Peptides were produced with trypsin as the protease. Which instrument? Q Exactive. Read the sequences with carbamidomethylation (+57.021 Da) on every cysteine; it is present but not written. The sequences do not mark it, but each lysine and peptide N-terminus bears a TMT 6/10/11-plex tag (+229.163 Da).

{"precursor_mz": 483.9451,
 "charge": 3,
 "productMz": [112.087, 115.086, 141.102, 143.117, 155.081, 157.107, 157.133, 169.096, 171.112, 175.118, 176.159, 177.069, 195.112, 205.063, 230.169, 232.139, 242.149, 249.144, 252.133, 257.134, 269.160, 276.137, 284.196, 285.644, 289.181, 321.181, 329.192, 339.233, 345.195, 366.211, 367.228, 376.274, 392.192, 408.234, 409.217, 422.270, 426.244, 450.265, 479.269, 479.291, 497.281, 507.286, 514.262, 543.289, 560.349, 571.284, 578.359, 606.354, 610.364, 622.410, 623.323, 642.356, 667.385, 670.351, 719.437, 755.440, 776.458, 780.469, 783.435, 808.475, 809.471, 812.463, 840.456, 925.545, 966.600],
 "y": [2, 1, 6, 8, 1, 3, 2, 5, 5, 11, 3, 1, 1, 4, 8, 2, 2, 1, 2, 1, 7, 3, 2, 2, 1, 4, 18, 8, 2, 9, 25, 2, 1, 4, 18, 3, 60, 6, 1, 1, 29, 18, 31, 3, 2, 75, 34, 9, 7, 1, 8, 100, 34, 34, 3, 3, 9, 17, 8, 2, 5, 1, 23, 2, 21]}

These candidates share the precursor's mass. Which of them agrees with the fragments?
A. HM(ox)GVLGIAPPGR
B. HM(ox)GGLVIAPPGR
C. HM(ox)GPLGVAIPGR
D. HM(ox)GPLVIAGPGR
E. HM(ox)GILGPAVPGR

Answer: A
Matched fragment ions of the b and y series: 15 for A, 11 for B, 6 for C, 6 for D and 6 for E.

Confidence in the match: confident
Peak labels: 642.356 a4; 571.284 b3; 426.244 y4; 667.385 y7; 670.351 b4; 514.262 b2; 497.281 y5; 367.228 b1; 840.456 b6; 507.286 b3-CH4SO; 329.192 y3; 409.217 y4-NH3; 780.469 y8; 175.118 y1; 776.458 b6-CH4SO; 606.354 b4-CH4SO; 783.435 b5; 339.233 a1; 230.169 whole tag; 143.117 int LG-CO; 610.364 y6; 450.265 b2-CH4SO; 141.102 int AP-CO; 169.096 int AP; 171.112 int LG; 408.234 y4-H2O; 205.063 int M(ox)G; 719.437 b5-CH4SO; 755.440 a5; 543.289 a3; 157.107 y1-H2O; 112.087 imm. R-NH3; 242.149 int GIA; 252.133 int PPG; 232.139 y2; 284.196 int LGI; 155.081 int PG; 195.112 int PP; 249.144 y5^2+; 812.463 a6; 177.069 int M(ox)G-CO